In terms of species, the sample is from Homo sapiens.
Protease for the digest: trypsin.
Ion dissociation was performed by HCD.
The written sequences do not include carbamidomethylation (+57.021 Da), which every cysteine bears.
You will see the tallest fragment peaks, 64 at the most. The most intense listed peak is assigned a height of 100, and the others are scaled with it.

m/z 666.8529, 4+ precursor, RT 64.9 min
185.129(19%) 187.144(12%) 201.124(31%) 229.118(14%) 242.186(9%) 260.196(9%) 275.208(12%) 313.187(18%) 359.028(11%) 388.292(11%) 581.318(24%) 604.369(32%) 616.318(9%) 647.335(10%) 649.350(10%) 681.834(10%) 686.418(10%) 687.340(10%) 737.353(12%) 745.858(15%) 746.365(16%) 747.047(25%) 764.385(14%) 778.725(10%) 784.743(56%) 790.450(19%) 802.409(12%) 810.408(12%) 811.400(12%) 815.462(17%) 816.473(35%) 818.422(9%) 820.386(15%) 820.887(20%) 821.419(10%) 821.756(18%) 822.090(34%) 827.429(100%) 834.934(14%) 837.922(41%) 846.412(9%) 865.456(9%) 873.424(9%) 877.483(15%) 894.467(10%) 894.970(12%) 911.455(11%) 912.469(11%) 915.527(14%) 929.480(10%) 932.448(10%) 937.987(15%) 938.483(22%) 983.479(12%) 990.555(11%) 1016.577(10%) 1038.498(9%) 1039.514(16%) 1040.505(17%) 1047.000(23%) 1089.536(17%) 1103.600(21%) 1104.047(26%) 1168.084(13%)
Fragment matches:
  275.208 y2
  388.292 y3
  604.369 y5
  790.450 y6
  877.483 y7
  990.555 y8
  747.047 y18^3
  784.743 y19^3
  827.429 y20^3
  185.129 b2
  313.187 b3
  837.922 b14^2
  894.467 b15^2
  937.987 b16^2
  1168.084 y19-NH3^2
  894.970 b15^2+i
  938.483 b16^2+i
Candidate: ALQIFCRGTERNLDLSWSELKK
Certainty: very likely
Lower-ranked matches: none
Modifications: only the fixed ones | Formula: C117H190N34O35S | Precursor mass error: -1.1 ppm | Bonds covered: 9 of 21 | Protein match: Nuclear pore complex protein Nup160 (NUP160, Q12769) | Protein positions: 475-496 | Species: Homo sapiens | Order taken from the database: A1-L2, F5-D14, S18-E19